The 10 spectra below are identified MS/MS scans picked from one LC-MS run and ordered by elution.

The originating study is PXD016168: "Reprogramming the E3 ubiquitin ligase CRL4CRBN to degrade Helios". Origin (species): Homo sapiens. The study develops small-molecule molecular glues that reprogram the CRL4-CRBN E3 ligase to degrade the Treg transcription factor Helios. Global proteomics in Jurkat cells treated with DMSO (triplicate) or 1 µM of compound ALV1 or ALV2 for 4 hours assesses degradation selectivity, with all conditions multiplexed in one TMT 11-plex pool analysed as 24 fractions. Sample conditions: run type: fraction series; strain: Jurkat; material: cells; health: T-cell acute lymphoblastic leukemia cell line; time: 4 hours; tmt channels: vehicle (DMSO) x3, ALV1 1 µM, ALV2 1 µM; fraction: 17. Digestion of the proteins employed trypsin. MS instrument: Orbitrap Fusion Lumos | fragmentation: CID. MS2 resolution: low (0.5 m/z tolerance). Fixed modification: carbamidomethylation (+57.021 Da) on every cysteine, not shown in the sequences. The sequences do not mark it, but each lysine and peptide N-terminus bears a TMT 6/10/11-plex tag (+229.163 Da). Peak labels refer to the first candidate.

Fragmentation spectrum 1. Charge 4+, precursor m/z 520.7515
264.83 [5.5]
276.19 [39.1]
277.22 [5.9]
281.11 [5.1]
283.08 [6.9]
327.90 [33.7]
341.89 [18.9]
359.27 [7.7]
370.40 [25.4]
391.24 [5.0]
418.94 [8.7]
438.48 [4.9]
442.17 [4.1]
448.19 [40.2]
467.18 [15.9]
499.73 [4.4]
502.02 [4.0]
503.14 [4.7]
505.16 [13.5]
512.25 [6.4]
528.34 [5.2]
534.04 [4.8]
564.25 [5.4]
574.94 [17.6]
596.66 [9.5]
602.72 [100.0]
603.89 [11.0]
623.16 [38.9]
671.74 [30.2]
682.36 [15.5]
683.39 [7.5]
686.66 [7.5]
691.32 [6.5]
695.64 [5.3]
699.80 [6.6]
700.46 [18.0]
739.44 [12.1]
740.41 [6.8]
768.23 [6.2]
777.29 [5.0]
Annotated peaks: {"276.19": "y2", "391.24": "y3", "528.34": "y4", "691.32": "y5", "623.16": "y11 2+", "671.74": "y12 2+", "448.19": "y12 3+", "699.80": "y13 2+", "359.27": "b1", "682.36": "b3", "341.89": "b3 2+", "739.44": "b4", "370.40": "b4 2+", "418.94": "b5 2+", "574.94": "b8 2+ or y15 3+", "683.39": "b3 isotope", "740.41": "b4 isotope"}
Candidate peptides:
  EWHGPPSQGPSYHDTR - 0.99

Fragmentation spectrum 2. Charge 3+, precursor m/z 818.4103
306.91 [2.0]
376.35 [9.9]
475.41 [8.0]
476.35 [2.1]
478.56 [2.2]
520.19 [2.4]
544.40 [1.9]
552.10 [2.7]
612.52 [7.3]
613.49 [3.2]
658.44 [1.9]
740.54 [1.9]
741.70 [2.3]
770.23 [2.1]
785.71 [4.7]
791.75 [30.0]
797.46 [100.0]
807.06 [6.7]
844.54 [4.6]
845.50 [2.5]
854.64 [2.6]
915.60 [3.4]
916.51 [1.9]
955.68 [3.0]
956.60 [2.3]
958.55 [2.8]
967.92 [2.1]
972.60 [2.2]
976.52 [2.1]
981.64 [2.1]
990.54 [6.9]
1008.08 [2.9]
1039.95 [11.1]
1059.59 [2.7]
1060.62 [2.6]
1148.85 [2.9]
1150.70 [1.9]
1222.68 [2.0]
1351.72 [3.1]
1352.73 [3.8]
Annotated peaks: {"376.35": "y1", "475.41": "y2", "612.52": "y3", "740.54": "y4", "854.64": "y5", "478.56": "y6 2+", "552.10": "y7 2+", "741.70": "y10 2+", "770.23": "y11 2+", "544.40": "b3", "658.44": "b4", "844.54": "b6", "915.60": "b7", "972.60": "b8", "1059.59": "b9", "1222.68": "b10", "1351.72": "b11", "1039.95": "b17 2+", "791.75": "b13-H2O 2+", "476.35": "y2 isotope", "613.49": "y3 isotope", "845.50": "b6 isotope", "916.51": "b7 isotope"}
Candidate peptides:
  SQVNGEAGSYEM[+15.9949]TNQHVK - 0.99

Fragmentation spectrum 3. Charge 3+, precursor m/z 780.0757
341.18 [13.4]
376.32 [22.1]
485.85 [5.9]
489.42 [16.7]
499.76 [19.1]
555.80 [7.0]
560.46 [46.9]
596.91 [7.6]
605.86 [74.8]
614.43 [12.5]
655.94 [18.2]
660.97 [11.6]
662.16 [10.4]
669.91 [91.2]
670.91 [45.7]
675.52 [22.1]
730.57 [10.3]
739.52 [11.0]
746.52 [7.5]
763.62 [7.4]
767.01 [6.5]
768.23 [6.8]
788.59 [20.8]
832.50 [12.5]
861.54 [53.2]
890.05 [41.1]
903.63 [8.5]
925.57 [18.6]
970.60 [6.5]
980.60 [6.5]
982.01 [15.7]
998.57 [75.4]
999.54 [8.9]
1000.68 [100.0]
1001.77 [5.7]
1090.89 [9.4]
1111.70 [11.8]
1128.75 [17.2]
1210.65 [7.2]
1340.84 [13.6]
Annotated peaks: {"376.32": "y1", "489.42": "y2", "560.46": "y3", "675.52": "y4", "788.59": "y5", "903.63": "y6", "1000.68": "y7", "1128.75": "y8", "1340.84": "y10", "739.52": "y11 2+", "746.52": "b5", "861.54": "b6", "998.57": "b7", "499.76": "b7 2+", "1210.65": "b9", "605.86": "b9 2+", "669.91": "b10 2+", "832.50": "b13 2+", "890.05": "b14 2+", "925.57": "b15 2+", "982.01": "b16 2+", "1111.70": "y8-NH3", "555.80": "y8-H2O 2+", "730.57": "y11-H2O 2+", "596.91": "b9-H2O 2+", "660.97": "b10-H2O 2+", "767.01": "b12-H2O 2+", "970.60": "a7", "999.54": "b7 isotope", "1001.77": "y7 isotope"}
Candidate peptides:
  MNGTLDHPDQPDLDAIK - 0.99

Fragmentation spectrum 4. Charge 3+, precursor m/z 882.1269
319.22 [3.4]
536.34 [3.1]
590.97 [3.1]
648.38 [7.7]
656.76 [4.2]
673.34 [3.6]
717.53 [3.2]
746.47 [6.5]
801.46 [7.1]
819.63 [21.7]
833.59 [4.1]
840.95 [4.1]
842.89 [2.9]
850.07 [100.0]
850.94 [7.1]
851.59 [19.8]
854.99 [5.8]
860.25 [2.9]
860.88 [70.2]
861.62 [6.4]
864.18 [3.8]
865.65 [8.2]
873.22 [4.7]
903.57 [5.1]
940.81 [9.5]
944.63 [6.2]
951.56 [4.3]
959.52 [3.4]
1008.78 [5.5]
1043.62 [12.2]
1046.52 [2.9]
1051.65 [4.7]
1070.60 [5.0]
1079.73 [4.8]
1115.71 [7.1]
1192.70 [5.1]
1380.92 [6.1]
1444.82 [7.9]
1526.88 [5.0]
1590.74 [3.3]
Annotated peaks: {"536.34": "y2", "673.34": "y3", "951.56": "y5", "1079.73": "y6", "1192.70": "y7", "717.53": "y9 2+", "1070.60": "y17 2+", "944.63": "b7", "1043.62": "b8"}
Candidate peptides:
  QM[+15.9949]PIGGDVPALQLQYDHCK - 0.90

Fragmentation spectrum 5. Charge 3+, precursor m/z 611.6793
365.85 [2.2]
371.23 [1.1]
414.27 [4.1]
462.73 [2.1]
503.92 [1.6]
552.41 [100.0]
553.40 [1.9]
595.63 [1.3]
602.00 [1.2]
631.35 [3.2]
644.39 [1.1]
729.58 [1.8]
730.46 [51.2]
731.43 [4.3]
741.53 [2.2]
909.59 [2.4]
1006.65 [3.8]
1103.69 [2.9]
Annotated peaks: {"644.39": "y5", "741.53": "y6", "909.59": "y8", "1006.65": "y9", "1103.69": "y10", "552.41": "y10 2+", "631.35": "b3", "730.46": "b4", "365.85": "b4 2+", "414.27": "b5 2+", "462.73": "b6 2+", "731.43": "b4 isotope"}
Candidate peptides:
  SWQVPPPAPEVQIR - 0.90

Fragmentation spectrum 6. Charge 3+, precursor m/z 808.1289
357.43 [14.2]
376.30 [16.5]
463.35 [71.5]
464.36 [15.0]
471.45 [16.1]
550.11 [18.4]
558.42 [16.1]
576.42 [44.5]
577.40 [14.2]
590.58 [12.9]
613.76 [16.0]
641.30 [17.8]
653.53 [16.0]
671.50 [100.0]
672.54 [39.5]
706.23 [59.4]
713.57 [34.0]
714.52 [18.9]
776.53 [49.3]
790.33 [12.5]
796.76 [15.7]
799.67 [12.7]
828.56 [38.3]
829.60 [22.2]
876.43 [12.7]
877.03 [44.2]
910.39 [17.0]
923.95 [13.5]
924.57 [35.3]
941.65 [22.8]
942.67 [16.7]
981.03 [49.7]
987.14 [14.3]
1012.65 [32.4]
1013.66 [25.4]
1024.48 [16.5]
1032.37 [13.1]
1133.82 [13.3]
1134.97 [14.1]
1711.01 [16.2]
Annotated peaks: {"376.30": "y1", "463.35": "y2", "576.42": "y3", "713.57": "y4", "357.43": "y4 2+", "828.56": "y5", "941.65": "y6", "1012.65": "y7", "613.76": "y9 2+", "876.43": "y14 2+", "558.42": "b3", "671.50": "b4", "550.11": "b8 2+", "981.03": "b16 2+", "1024.48": "b17 2+", "653.53": "b4-H2O", "590.58": "b9-H2O 2+", "471.45": "b2 or y6 2+", "706.23": "b11 2+ or y11 2+", "923.95": "b15 2+ or y15-H2O 2+", "464.36": "y2 isotope", "577.40": "y3 isotope", "672.54": "b4 isotope", "714.52": "y4 isotope", "829.60": "y5 isotope", "942.67": "y6 isotope", "1013.66": "y7 isotope"}
Candidate peptides:
  IQSIPENSVNVAIDHLSK - 0.99

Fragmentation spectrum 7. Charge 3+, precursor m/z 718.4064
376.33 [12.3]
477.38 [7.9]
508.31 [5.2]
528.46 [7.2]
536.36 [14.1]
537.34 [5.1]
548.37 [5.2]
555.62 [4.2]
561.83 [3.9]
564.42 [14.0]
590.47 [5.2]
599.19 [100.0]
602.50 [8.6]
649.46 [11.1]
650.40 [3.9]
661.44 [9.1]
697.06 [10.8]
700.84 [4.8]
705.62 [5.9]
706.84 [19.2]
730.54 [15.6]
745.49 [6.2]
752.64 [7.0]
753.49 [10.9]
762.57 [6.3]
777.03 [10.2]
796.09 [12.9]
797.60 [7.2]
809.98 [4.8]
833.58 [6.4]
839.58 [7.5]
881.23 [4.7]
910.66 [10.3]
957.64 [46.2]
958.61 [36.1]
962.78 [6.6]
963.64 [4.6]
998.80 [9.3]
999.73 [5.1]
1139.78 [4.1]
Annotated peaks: {"376.33": "y1", "536.36": "y2", "649.46": "y3", "762.57": "y4", "833.58": "y5", "599.19": "y8 2+", "957.64": "b7", "745.49": "y4-NH3", "839.58": "y13-H2O 2+", "537.34": "y2 isotope", "650.40": "y3 isotope", "958.61": "b7 isotope"}
Candidate peptides:
  IDLLASDPHEALICK - 0.99

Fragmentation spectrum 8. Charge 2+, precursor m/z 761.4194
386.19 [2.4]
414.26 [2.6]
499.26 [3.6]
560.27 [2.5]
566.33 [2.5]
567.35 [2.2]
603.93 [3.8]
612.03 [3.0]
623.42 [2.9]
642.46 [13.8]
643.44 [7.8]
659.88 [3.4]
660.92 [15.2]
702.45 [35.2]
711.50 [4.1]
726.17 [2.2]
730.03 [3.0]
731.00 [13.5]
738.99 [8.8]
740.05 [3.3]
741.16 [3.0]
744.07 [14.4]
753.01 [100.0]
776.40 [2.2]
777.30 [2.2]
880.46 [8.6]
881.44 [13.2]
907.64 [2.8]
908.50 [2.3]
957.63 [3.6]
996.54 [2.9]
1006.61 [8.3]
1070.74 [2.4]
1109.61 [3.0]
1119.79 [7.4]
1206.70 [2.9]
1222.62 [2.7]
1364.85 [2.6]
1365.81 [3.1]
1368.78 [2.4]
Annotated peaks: {"566.33": "y4", "880.46": "y7", "414.26": "b2", "642.46": "b4", "386.19": "a2", "499.26": "a3"}
Candidate peptides:
  ALLDGQELMFR - 0.90

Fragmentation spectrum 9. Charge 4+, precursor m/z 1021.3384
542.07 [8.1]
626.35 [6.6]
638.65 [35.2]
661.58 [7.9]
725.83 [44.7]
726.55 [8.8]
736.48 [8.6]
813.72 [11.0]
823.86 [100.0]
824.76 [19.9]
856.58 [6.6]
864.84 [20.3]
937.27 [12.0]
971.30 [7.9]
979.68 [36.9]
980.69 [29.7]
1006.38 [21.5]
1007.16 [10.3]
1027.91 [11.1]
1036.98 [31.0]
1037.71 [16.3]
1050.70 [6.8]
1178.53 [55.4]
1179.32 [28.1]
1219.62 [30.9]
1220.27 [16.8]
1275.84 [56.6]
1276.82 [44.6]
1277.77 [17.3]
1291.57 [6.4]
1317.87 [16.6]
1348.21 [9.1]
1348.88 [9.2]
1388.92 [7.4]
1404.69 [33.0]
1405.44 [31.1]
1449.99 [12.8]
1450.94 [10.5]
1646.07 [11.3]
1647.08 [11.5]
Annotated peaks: {"979.68": "y7", "1050.70": "y8", "1275.84": "y10", "638.65": "y10 2+", "1388.92": "y11", "864.84": "y14 2+", "1006.38": "y17 2+", "1219.62": "y21 2+", "856.58": "b4", "542.07": "b6 2+", "661.58": "b9 2+", "1449.99": "b10", "725.83": "b10 2+", "1646.07": "b12", "823.86": "b12 2+", "1036.98": "b16 2+", "1178.53": "b19 2+", "1291.57": "b21 2+", "1348.21": "b22 2+", "1404.69": "b23 2+", "971.30": "b15-H2O 2+", "1027.91": "b16-H2O 2+", "1276.82": "y10 isotope", "1450.94": "b10 isotope", "1647.08": "b12 isotope"}
Candidate peptides:
  VLGKPEPAAQPVPESLPGEPEILPQAPANAHLK - 0.90

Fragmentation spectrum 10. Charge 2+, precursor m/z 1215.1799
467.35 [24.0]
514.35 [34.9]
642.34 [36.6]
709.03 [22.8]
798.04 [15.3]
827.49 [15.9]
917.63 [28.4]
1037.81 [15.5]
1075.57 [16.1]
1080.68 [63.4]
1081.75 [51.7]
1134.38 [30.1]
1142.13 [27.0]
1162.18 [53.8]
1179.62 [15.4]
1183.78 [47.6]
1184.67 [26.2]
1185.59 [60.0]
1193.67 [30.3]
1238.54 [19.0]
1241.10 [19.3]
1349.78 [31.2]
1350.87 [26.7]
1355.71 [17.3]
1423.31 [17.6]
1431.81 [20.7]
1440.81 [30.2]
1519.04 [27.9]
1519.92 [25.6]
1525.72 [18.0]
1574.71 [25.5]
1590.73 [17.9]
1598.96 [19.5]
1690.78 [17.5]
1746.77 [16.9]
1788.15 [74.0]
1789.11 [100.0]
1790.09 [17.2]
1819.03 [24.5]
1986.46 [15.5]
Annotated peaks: {"917.63": "y6", "1080.68": "y7", "1519.04": "y11", "1690.78": "y13", "1788.15": "y14", "642.34": "b3", "1349.78": "b10", "467.35": "a2", "1081.75": "y7 isotope", "1350.87": "b10 isotope", "1519.92": "y11 isotope", "1789.11": "y14 isotope"}
Candidate peptides:
  QHFPATPLLDYALEVEK - 0.90